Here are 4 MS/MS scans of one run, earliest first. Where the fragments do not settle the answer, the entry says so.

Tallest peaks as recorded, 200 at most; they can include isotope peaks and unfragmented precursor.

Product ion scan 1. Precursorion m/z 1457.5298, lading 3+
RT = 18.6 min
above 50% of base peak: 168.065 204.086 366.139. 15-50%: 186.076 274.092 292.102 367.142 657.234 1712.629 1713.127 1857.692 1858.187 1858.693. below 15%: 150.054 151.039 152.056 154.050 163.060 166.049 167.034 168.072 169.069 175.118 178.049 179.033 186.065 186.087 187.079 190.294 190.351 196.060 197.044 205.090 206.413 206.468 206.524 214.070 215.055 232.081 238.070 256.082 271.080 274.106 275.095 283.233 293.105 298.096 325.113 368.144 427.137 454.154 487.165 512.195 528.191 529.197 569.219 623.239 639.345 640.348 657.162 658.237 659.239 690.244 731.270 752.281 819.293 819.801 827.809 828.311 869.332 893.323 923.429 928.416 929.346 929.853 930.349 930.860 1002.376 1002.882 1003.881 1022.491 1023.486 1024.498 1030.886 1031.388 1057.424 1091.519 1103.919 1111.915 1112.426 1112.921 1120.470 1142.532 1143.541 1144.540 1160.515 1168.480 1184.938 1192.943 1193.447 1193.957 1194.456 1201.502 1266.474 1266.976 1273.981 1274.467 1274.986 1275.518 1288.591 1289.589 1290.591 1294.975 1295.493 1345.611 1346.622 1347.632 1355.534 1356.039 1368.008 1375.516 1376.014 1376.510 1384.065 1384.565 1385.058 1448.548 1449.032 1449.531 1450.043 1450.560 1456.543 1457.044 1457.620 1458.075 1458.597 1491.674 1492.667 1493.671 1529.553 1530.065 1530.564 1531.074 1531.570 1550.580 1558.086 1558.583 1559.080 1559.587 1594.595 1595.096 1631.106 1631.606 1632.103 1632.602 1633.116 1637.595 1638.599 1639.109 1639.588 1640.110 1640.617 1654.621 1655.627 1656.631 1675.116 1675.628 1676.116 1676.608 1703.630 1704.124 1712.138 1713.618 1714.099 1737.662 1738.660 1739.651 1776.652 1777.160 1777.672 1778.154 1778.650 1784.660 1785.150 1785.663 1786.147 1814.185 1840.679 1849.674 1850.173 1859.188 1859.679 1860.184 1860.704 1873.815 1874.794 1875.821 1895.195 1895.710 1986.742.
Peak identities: 168.065 = HexNAc-2H2O oxonium, 169.069 = HexNAc-2H2O oxonium iso1, 175.118 = y1+, 186.076 = HexNAc-H2O oxonium, 187.079 = HexNAc-H2O oxonium iso1, 204.086 = HexNAc oxonium, 205.090 = HexNAc oxonium iso1, 214.070 = b3++, 274.092 = NeuAc-H2O oxonium, 275.095 = NeuAc-H2O oxonium iso1, 292.102 = NeuAc oxonium, 293.105 = NeuAc oxonium iso1, 298.096 = b2+, 366.139 = HexHexNAc oxonium, 367.142 = HexHexNAc oxonium iso1, 368.144 = HexHexNAc oxonium iso2, 512.195 = HexHexNAcFuc oxonium, 528.191 = Hex2HexNAc oxonium, 529.197 = Hex2HexNAc oxonium iso1, 623.239 = y5+, 657.234 = HexHexNAcNeuAc oxonium, 658.237 = HexHexNAcNeuAc oxonium iso1, 659.239 = HexHexNAcNeuAc oxonium iso2, 827.809 = Y0++, 828.311 = Y0++ iso1, 929.346 = Y1++, 929.853 = Y1++ iso1, 930.349 = Y1++ iso2, 1002.376 = Y1+Fuc++, 1002.882 = Y1+Fuc++ iso1, 1030.886 = Y2++, 1031.388 = Y2++ iso1, 1057.424 = y9+, 1111.915 = Y3++, 1112.426 = Y3++ iso1, 1112.921 = Y3++ iso2, 1192.943 = Y4++, 1193.447 = Y4++ iso1, 1193.957 = Y4++ iso2, 1194.456 = Y4++ iso3, 1273.981 = Y5++, 1654.621 = Y0+, 1655.627 = Y0+ iso1, 1656.631 = Y0+ iso2, 1857.692 = Y1+, 1858.693 = Y1+ iso1
Match: C(cam)HEGN(HexNAc5Hex6Fuc1NeuAc2)GTFEC(cam)GAC(cam)R - highly likely
Formula: C167H264N30O99S3 | Calculated monoisotopic mass: 4369.5708 Da

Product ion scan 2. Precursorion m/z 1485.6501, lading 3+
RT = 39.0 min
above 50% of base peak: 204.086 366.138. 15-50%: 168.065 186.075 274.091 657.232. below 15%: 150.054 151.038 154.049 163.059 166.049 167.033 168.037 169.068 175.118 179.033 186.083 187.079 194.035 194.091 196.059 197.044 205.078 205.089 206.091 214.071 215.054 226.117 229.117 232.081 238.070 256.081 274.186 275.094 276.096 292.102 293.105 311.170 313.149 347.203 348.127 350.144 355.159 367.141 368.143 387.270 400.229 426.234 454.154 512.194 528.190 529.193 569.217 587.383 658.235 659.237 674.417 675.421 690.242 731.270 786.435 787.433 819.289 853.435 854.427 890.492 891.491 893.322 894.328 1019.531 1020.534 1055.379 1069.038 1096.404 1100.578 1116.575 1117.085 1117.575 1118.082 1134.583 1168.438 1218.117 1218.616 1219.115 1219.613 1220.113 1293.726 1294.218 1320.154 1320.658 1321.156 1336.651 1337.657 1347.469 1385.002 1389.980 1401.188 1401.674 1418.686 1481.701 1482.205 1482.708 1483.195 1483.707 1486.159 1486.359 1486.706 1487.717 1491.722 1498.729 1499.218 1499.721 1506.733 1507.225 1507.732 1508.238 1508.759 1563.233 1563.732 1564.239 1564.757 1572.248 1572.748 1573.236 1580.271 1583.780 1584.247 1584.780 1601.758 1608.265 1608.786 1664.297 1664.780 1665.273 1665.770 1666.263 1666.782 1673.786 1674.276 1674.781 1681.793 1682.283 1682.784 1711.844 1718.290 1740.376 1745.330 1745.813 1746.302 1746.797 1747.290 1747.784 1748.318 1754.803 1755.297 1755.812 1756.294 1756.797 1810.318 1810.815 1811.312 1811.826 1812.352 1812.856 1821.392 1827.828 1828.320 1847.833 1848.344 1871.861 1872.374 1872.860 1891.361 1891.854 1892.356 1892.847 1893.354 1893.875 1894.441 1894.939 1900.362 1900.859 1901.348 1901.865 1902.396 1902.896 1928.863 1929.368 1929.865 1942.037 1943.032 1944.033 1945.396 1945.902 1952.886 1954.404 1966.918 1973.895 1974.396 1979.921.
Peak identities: none made
Match: unassigned

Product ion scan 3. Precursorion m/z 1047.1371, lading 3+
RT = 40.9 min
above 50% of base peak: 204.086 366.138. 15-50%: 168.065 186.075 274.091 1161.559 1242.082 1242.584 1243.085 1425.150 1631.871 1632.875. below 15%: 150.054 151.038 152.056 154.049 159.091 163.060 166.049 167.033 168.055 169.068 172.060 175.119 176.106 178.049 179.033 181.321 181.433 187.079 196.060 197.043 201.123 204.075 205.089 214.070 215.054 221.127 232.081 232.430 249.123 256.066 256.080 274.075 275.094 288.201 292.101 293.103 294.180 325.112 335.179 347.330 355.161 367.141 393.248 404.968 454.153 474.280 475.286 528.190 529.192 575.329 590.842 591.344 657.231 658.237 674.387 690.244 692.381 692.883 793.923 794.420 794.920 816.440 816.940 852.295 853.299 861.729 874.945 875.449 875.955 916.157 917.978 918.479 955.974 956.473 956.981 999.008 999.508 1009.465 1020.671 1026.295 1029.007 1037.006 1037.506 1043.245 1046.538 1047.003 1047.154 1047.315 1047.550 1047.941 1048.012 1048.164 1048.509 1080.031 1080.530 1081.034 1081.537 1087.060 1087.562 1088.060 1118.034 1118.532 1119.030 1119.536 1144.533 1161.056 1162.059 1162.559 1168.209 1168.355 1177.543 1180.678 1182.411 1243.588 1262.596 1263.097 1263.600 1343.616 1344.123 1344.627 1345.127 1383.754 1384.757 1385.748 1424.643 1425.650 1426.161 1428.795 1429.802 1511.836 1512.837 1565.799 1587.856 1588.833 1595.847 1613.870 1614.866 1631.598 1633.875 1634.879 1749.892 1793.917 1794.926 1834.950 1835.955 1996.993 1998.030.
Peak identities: 168.065 = HexNAc-2H2O oxonium, 169.068 = HexNAc-2H2O oxonium iso1, 175.119 = y1+, 186.075 = HexNAc-H2O oxonium, 187.079 = HexNAc-H2O oxonium iso1, 201.123 = int(VT), 204.086 = HexNAc oxonium, 205.089 = HexNAc oxonium iso1, 274.091 = NeuAc-H2O oxonium, 275.094 = NeuAc-H2O oxonium iso1, 292.101 = NeuAc oxonium, 293.103 = NeuAc oxonium iso1, 294.180 = int(PPV), 366.138 = HexHexNAc oxonium, 367.141 = HexHexNAc oxonium iso1, 393.248 = int(PPVV), 474.280 = y3+, 475.286 = y3+ iso1, 528.190 = Hex2HexNAc oxonium, 529.192 = Hex2HexNAc oxonium iso1, 575.329 = y4+, 590.842 = y10++, 591.344 = y10++ iso1, 657.231 = HexHexNAcNeuAc oxonium, 658.237 = HexHexNAcNeuAc oxonium iso1, 816.440 = Y1++, 816.940 = Y1++ iso1, 917.978 = Y2++, 918.479 = Y2++ iso1, 999.008 = Y3++, 999.508 = Y3++ iso1, 1080.031 = Y4++, 1080.530 = Y4++ iso1, 1081.034 = Y4++ iso2, 1081.537 = Y4++ iso3, 1161.056 = Y5++, 1161.559 = Y5++ iso1, 1162.059 = Y5++ iso2, 1162.559 = Y5++ iso3, 1180.678 = y10+, 1428.795 = Y0+, 1429.802 = Y0+ iso1, 1631.871 = Y1+, 1632.875 = Y1+ iso1, 1633.875 = Y1+ iso2, 1634.879 = Y1+ iso3, 1834.950 = Y2+, 1835.955 = Y2+ iso1, 1996.993 = Y3+
Match: FTPPVVN(HexNAc3Hex5NeuAc1)VTWLR - highly likely
Formula: C134H211N21O64 | Calculated monoisotopic mass: 3138.3902 Da

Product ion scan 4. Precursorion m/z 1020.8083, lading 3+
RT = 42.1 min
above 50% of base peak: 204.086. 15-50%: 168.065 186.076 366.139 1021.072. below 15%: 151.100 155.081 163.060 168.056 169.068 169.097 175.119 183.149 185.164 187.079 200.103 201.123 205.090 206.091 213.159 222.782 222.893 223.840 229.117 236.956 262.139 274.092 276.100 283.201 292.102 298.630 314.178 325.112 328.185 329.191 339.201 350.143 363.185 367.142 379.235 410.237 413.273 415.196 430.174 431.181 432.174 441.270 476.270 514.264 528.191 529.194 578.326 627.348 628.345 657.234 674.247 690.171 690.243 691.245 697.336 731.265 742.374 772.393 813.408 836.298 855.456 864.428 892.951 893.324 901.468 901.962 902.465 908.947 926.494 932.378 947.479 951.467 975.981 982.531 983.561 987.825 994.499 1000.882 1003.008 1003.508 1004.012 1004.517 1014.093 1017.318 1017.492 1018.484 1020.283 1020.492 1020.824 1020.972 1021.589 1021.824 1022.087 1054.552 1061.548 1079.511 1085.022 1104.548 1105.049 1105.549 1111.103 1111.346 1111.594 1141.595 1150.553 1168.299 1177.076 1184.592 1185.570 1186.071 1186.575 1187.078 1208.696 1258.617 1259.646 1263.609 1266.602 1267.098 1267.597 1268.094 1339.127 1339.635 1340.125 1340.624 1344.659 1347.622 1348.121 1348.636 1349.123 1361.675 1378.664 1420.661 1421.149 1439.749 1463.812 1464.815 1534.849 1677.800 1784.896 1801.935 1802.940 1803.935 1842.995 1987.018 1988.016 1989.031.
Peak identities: 168.065 = HexNAc-2H2O oxonium, 169.068 = HexNAc-2H2O oxonium iso1, 186.076 = HexNAc-H2O oxonium, 187.079 = HexNAc-H2O oxonium iso1, 200.103 = int(AQ), 201.123 = int(ID-CO), 204.086 = HexNAc oxonium, 205.090 = HexNAc oxonium iso1, 206.091 = HexNAc oxonium iso2, 229.117 = int(ID), 328.185 = b3+, 329.191 = b3+ iso1, 363.185 = y3+, 366.139 = HexHexNAc oxonium, 367.142 = HexHexNAc oxonium iso1, 413.273 = a4+, 415.196 = int(DLW), 441.270 = b4+, 528.191 = Hex2HexNAc oxonium, 529.194 = Hex2HexNAc oxonium iso1, 901.468 = Y0++, 901.962 = Y0++ iso1, 902.465 = Y0++ iso2, 926.494 = b8+, 1003.008 = Y1++, 1003.508 = Y1++ iso1, 1004.012 = Y1++ iso2, 1004.517 = Y1++ iso3, 1104.548 = Y2++, 1105.049 = Y2++ iso1, 1105.549 = Y2++ iso2, 1185.570 = Y3++, 1186.071 = Y3++ iso1, 1186.575 = Y3++ iso2, 1187.078 = Y3++ iso3, 1266.602 = Y4++, 1267.098 = Y4++ iso1, 1267.597 = Y4++ iso2, 1268.094 = Y4++ iso3, 1347.622 = Y5++, 1348.121 = Y5++ iso1, 1801.935 = Y0+, 1802.940 = Y0+ iso1, 1803.935 = Y0+ iso2
Match: VIDLWDLAQSANLTDK with an N-glycan of about 1257 Da, composition not settled, taking the precursor as the M+1 isotope peak - highly likely

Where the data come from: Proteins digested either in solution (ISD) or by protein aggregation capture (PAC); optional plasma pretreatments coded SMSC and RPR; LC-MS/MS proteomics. Protease: trypsin. Note that fragmentation was by HCD.